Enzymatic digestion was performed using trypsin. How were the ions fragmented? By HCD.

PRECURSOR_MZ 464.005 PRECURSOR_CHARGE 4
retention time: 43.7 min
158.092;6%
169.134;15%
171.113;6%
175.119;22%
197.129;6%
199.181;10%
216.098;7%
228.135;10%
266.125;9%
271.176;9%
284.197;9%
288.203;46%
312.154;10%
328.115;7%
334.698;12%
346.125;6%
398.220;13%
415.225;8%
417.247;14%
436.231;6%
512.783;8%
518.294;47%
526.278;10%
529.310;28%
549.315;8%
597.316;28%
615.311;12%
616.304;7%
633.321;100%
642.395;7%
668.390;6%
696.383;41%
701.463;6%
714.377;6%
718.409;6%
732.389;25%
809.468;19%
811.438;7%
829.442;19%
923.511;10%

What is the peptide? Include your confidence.
FLHQAVLNTPVDTEIR (confidence 0.99)

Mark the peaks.
158.092 y1-NH3, 169.134 int. PV-CO, 171.113 int. AV, 175.119 y1, 197.129 int. PV, 216.098 int. NT, 228.135 int. LN, 266.125 int. HQ, 271.176 y2-NH3, 284.197 int. AVL, 288.203 y2, 312.154 int. PVD, 328.115 int. DTE-H2O, 346.125 int. DTE, 398.220 b3, 415.225 y7 2+, 417.247 y3, 436.231 int. HQAV, 512.783 b9 2+, 518.294 y4, 526.278 b4, 597.316 b5, 615.311 y5-H2O, 633.321 y5, 668.390 a6, 696.383 b6, 714.377 y6-H2O, 732.389 y6, 809.468 b7, 811.438 y7-H2O, 829.442 y7, 923.511 b8

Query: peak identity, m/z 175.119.
The ion observed at m/z 175.119 is y1. It represents the last residue (R), charge 1+.

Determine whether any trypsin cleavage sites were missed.
No, none.